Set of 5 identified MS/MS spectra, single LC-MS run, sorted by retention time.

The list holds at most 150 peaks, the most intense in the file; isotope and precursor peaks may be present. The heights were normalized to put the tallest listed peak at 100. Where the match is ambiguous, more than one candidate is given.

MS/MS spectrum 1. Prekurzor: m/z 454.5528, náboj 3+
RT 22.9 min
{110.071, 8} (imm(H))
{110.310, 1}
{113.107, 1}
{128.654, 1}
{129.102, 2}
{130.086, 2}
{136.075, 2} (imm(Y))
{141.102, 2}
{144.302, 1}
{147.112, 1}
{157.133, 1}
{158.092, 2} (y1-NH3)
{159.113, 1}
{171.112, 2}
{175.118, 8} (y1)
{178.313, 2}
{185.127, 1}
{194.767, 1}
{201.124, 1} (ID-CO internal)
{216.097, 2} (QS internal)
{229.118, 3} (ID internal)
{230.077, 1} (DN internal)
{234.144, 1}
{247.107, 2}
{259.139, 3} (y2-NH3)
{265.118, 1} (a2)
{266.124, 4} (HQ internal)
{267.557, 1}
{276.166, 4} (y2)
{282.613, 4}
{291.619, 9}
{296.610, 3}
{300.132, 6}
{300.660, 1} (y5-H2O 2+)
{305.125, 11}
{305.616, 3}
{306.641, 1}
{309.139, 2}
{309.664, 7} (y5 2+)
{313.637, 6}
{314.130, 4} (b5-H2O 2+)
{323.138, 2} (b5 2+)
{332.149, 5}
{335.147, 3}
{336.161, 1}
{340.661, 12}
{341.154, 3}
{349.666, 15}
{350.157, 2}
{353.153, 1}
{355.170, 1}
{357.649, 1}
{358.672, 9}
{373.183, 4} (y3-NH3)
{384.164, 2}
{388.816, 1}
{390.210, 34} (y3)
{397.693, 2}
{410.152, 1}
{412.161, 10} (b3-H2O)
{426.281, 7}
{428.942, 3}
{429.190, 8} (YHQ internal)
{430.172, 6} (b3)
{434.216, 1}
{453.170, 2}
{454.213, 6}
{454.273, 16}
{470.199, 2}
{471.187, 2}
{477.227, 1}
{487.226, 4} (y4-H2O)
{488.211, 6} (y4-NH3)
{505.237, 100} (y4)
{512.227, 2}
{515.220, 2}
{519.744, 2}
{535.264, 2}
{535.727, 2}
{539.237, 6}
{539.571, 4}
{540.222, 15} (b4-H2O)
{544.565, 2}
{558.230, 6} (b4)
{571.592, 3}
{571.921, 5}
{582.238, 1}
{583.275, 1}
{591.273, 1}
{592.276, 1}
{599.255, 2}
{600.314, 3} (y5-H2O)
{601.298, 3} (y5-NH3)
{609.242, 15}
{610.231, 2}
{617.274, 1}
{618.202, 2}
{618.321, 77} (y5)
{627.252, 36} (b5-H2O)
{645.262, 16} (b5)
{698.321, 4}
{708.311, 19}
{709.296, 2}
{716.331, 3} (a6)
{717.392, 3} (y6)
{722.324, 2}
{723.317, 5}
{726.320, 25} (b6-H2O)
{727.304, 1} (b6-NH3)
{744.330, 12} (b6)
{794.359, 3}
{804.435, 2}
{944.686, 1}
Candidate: EYHQSVIDNTR (prob. 99%)
Calculated monoisotopic mass: 1360.6371 Da
Mass error: -0.4 ppm
Backbone bonds with an ion: 8 of 10
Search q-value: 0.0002
Neutral mass: 1360.637 Da

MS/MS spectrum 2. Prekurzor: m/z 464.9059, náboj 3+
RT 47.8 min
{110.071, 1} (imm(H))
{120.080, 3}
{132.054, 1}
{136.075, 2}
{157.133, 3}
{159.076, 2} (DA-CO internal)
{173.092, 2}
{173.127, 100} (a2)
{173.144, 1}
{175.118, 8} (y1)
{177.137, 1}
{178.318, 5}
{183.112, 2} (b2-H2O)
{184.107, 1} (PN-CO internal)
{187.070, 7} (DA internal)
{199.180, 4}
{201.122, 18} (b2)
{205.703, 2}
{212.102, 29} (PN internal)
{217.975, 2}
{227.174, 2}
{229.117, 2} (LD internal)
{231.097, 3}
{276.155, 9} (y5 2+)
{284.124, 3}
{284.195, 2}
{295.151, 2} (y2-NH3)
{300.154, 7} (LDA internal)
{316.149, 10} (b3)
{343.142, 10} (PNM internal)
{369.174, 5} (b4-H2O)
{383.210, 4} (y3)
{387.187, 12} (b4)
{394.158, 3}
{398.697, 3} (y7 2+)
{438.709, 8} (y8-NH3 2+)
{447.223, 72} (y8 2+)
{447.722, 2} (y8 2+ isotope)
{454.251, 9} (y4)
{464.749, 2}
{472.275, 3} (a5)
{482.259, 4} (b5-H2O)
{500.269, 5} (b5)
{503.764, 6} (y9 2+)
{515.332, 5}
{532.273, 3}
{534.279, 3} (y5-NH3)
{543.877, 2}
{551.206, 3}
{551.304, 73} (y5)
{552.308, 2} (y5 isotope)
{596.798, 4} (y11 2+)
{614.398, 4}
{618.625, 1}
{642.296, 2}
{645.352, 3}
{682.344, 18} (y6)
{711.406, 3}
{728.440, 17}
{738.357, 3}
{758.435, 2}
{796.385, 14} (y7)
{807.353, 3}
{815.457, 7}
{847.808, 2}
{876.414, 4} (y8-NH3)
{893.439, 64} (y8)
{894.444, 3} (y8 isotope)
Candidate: SLDAIPNMPAAHR (prob. 99%)
Calculated monoisotopic mass: 1391.6980 Da
Mass error: -1.5 ppm
Backbone bonds with an ion: 10 of 12
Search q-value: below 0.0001
Neutral mass: 1391.696 Da

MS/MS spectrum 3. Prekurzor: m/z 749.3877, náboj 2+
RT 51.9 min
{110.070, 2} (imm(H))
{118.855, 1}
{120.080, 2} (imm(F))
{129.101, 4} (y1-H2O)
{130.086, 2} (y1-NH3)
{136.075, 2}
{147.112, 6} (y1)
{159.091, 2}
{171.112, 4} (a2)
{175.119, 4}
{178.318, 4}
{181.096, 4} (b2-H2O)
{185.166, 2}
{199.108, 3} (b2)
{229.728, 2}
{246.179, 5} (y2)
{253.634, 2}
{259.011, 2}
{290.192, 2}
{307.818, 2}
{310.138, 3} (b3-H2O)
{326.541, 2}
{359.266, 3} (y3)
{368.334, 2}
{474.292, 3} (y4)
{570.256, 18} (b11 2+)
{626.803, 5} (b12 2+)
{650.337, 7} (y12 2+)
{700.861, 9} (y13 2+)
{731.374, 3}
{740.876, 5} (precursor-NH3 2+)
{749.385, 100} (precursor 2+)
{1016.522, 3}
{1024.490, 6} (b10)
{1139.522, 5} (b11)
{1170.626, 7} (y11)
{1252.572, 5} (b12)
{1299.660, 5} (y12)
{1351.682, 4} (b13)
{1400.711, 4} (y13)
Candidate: PTEGGFNHAIDLVK (prob. 99%)
Calculated monoisotopic mass: 1496.7623 Da
Mass error: -1.0 ppm
Backbone bonds with an ion: 7 of 13
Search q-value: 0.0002
Neutral mass: 1496.761 Da

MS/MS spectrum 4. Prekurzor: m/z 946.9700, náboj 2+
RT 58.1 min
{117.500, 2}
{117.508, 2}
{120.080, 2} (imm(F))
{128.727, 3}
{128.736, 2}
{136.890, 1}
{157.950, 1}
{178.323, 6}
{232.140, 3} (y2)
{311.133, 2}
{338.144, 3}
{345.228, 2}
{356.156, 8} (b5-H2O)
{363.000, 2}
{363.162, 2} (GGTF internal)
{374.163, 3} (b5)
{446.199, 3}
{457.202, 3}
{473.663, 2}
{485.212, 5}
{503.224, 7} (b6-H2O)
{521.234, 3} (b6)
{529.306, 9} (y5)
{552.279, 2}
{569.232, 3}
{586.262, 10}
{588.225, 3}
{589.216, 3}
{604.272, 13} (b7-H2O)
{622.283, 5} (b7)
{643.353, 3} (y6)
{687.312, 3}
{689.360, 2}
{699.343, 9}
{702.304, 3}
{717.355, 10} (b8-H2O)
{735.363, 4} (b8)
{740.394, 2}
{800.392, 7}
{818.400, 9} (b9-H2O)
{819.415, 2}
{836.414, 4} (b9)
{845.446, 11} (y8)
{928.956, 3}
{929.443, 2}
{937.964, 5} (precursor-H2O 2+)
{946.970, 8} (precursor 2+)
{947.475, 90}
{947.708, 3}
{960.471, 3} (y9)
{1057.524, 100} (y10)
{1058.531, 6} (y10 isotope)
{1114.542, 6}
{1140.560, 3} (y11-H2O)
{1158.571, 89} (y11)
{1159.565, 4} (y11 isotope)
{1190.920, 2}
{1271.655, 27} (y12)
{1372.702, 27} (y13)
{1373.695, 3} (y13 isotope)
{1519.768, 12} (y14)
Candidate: SAGGTFTITPDTTNPSLGR (prob. 99%)
Calculated monoisotopic mass: 1891.9276 Da
Mass error: -1.1 ppm
Backbone bonds with an ion: 10 of 18
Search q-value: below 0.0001
Neutral mass: 1891.925 Da

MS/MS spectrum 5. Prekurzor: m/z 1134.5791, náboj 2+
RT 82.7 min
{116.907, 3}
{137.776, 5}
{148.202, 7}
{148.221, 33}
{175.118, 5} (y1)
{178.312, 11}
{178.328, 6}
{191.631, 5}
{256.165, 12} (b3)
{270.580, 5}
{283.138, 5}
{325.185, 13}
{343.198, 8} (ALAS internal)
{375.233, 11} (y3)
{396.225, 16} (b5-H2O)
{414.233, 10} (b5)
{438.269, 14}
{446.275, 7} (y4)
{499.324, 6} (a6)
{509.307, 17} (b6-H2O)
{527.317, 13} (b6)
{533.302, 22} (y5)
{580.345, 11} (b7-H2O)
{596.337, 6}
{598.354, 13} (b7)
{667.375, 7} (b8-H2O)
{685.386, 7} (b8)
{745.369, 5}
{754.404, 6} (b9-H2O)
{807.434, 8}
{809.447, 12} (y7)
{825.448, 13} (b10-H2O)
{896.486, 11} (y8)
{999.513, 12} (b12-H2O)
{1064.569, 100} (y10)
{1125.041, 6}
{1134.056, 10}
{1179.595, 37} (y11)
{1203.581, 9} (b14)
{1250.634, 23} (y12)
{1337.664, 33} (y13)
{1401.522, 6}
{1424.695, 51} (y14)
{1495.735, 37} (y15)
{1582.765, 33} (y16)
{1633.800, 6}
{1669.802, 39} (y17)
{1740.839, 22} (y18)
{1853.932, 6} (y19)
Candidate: AALASLASSASSADPASYISASLR as its M+1 isotope (prob. 95%)
Calculated monoisotopic mass: 2266.1441 Da
Backbone bonds with an ion: 17 of 23
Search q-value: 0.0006
Neutral mass: 2267.144 Da (M+1 peak)

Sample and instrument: Species in the dataset: Yarrowia lipolytica and Rhodotorula toruloides. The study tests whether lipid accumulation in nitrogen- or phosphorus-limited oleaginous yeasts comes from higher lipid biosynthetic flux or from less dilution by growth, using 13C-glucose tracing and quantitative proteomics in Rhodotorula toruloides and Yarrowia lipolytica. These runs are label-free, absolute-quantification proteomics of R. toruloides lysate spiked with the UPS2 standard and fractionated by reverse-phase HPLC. Sample details: strain: IFO0880; material: cells; method: label-free data-dependent acquisition, Orbitrap Fusion Lumos. Digestion enzyme: trypsin. Fragmentation method: HCD.